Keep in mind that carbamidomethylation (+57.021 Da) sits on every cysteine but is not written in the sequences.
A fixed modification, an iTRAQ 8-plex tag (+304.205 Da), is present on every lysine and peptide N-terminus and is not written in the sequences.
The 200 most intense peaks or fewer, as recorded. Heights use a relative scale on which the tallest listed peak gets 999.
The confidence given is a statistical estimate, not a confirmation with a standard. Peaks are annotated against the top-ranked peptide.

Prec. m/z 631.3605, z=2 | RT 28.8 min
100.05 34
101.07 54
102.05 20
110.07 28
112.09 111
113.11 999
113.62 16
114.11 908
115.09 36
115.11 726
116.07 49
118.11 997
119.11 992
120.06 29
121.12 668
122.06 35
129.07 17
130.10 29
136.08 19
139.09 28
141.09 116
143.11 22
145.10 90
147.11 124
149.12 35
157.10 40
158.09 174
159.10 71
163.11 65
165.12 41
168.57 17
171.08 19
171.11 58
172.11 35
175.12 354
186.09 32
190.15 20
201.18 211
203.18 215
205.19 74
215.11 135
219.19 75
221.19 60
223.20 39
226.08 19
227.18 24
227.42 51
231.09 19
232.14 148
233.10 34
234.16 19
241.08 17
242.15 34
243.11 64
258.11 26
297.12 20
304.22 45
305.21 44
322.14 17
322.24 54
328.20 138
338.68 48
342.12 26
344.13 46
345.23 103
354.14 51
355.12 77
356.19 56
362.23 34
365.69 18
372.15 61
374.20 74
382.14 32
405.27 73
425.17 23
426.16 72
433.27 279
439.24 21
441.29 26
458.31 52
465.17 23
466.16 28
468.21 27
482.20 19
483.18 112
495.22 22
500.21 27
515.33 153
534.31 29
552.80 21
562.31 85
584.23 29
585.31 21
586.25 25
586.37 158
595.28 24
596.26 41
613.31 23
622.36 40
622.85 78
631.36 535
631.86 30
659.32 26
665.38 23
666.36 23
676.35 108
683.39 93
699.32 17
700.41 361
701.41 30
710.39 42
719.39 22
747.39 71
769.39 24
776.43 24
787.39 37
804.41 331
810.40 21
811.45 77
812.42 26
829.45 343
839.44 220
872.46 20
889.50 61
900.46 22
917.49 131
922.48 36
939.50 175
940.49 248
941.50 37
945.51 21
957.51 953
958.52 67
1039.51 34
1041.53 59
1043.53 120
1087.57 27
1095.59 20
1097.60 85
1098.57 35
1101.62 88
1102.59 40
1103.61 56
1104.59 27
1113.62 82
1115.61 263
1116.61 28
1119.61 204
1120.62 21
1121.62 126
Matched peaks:
* 101.07 = immonium Q
* 102.05 = immonium E
* 112.09 = immonium R-NH3
* 113.11 = reporter ion
* 114.11 = reporter ion
* 115.11 = reporter ion
* 118.11 = reporter ion
* 119.11 = reporter ion
* 121.12 = reporter ion
* 158.09 = y1-NH3
* 175.12 = y1
* 215.11 = y2-NH3
* 232.14 = y2
* 242.15 = int AGL
* 243.11 = int NAG
* 328.20 = y3-NH3
* 345.23 = y3
* 356.19 = int NAGL
* 372.15 = int ENAG
* 405.27 = a1
* 433.27 = b1
* 441.29 = y4-NH3
* 458.31 = y4
* 515.33 = y5
* 534.31 = a2
* 562.31 = b2
* 586.37 = y6
* 622.36 = precursor-H2O++
* 622.85 = precursor-NH3++
* 631.36 = precursor++
* 631.86 = precursor++ 13C
* 659.32 = b3-NH3
* 676.35 = b3
* 683.39 = y7-NH3
* 700.41 = y7
* 701.41 = y7 13C
* 747.39 = b4
* 787.39 = b5-NH3
* 804.41 = b5
* 811.45 = y8-H2O
* 812.42 = y8-NH3
* 829.45 = y8
* 889.50 = a6
* 900.46 = b6-NH3
* 917.49 = b6
Possible sequences:
1. QENAGLLGR, confident, 99%
Calculated monoisotopic mass: 1260.7093 Da
Precursor mass error: -2.3 ppm
Intensity explained: 61%
Backbone bonds with an ion: 8 of 8
Species: Capra hircus
Order taken from the database: none

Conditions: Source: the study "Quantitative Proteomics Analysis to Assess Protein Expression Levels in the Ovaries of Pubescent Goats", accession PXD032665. The biological source of the sample is Capra hircus. enzyme=trypsin. The instrument used was Q Exactive HF.